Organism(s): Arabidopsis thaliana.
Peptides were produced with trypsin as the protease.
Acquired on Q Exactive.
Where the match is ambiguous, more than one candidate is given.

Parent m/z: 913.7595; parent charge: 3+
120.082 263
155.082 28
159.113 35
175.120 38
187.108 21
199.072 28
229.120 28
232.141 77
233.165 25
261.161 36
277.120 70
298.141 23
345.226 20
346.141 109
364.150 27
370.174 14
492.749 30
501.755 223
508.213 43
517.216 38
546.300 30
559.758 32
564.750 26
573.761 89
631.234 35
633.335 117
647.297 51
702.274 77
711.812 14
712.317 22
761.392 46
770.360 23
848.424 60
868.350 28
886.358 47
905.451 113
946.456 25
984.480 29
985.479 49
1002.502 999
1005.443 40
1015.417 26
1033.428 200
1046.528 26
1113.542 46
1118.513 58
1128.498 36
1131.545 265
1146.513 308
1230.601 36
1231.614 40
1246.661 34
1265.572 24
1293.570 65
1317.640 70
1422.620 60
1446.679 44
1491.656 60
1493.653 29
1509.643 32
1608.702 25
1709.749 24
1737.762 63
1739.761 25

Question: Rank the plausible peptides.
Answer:
1. EDDRDAPSFLFESVEPGSQSSNIGR: 99%

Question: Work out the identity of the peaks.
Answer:
120.082	immonium F
155.082	internal PG
159.113	internal SV-CO
175.120	y1
187.108	internal SV
229.120	internal VE
232.141	y2
233.165	internal FL-CO
261.161	internal FL
277.120	internal FE
345.226	y3
346.141	internal FES-H2O
364.150	internal FES
370.174	internal PGSQ
492.749	y10-H2O^2+
501.755	y10^2+
508.213	b9-H2O^2+
517.216	b9^2+
546.300	y5
564.750	b10-H2O^2+
573.761	b10^2+
631.234	b5
633.335	y6
647.297	b11^2+
702.274	b6
711.812	b12^2+
712.317	b12^2+ iso1
761.392	y7
848.424	y8
868.350	b8-H2O
886.358	b8
905.451	y9
984.480	y10-H2O
985.479	y10-NH3
1002.502	y10
1015.417	b9-H2O
1033.428	b9
1113.542	y11-H2O
1118.513	a10
1128.498	b10-H2O
1131.545	y11
1146.513	b10
1230.601	y12
1231.614	y12 iso1
1293.570	b11
1317.640	y13
1422.620	b12
1446.679	y14
1491.656	b13-H2O
1509.643	b13
1608.702	b14
1737.762	b15

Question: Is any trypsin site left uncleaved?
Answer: Missed cleavages: 1; C-terminal to R4.

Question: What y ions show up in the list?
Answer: y1, y2, y3, y5, y6, y7, y8, y9, y10, y11, y12, y13 and y14.

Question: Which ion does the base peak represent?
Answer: That's y10 at m/z 1002.502, in other words the last 10 residues (PGSQSSNIGR), charge 1+.

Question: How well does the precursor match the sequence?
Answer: Error in ppm: +5.4 (calculated m/z 913.7546).